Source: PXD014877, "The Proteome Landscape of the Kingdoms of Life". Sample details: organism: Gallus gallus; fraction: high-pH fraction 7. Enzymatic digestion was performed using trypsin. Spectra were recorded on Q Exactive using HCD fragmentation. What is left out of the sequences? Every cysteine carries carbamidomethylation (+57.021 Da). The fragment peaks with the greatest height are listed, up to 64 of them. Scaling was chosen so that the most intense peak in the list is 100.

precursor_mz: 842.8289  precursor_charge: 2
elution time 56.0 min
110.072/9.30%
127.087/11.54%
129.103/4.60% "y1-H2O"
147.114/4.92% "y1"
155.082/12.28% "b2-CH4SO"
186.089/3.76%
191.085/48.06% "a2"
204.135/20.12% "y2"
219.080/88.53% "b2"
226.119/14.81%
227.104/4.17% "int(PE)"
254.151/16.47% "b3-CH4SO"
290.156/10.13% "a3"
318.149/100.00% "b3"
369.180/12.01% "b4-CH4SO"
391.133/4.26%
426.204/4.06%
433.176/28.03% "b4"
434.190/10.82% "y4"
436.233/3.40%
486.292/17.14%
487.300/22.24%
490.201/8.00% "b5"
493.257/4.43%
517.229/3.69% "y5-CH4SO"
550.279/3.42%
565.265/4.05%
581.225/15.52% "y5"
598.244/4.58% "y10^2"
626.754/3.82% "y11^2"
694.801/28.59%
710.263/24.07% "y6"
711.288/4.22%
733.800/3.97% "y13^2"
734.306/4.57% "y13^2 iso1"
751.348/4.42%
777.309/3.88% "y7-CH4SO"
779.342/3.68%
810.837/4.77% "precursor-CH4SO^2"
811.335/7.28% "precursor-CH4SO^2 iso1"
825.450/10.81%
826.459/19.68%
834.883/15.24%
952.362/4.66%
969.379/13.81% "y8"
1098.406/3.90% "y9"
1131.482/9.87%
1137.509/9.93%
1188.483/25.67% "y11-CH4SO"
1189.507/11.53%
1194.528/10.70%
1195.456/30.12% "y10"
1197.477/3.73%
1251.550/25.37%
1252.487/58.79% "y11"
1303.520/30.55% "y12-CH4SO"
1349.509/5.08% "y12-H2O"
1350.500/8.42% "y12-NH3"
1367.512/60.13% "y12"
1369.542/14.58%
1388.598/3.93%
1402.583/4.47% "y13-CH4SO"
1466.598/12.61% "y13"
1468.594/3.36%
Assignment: M[+15.9949]AVDGPEQMEM[+15.9949]DDGK
ID confidence: almost certain
Mods: oxidation on M1 and oxidation on M11 | Calculated mass: 1683.6426 Da | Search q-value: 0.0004 | Source protein: 26S proteasome regulatory subunit 8 (PSMC5, F1NU79) | Taxon: Gallus gallus | Measured neutral mass: 1683.643 Da | Residues the ladder does not order: M1-A2, Q8-M9